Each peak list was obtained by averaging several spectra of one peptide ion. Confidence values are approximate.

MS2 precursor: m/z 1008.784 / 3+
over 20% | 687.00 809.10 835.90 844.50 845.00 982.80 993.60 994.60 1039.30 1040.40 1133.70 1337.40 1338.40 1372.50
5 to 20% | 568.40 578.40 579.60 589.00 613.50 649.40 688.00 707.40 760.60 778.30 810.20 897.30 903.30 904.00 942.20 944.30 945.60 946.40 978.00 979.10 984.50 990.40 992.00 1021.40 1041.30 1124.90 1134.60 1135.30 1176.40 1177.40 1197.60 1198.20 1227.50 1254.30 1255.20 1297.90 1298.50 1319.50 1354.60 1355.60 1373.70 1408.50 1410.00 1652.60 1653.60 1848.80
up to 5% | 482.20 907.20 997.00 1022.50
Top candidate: TSELSIKSC[Carbamidomethyl]ESDAPFPVHPGTSEC[Carbamidomethyl]C[Carbamidomethyl]TK
Conf.: 0.99
Runners-up: -
Modifications: carbamidomethylation on C9, carbamidomethylation on C24 and carbamidomethylation on C25 | Backbone bonds with an ion: 12 of 26 | Residues whose order the peaks leave open: T1-E3, S5-I6, S8-E10, S11-D12, P16-V17, G20-K27
Peak annotations:
ion	m/z
b10^2+	568.40
y12^2+	687.00
y13^2+	760.60
y14^2+	809.10
y15^2+	844.50
y24^3+	903.30
y8	942.20
y17^2+	945.60
b18-18^2+	984.50
b18^2+	993.60
y9-18	1021.40
y9-18 M+1	1022.50
y9	1039.30
y9 M+1	1040.40
y20^2+	1133.70
b10	1135.30
y10	1176.40
y10 M+1	1177.40
y21^2+	1197.60
y23^2+	1297.90
b12-18	1319.50
b12	1337.40
b12 M+1	1338.40
y12	1372.50
y12 M+1	1373.70
b13	1408.50
b15	1652.60
b15 M+1	1653.60
b17	1848.80

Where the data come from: Species: Rattus norvegicus. How were the ions fragmented? By CID. The fragment scans are low resolution (about ±0.5 m/z).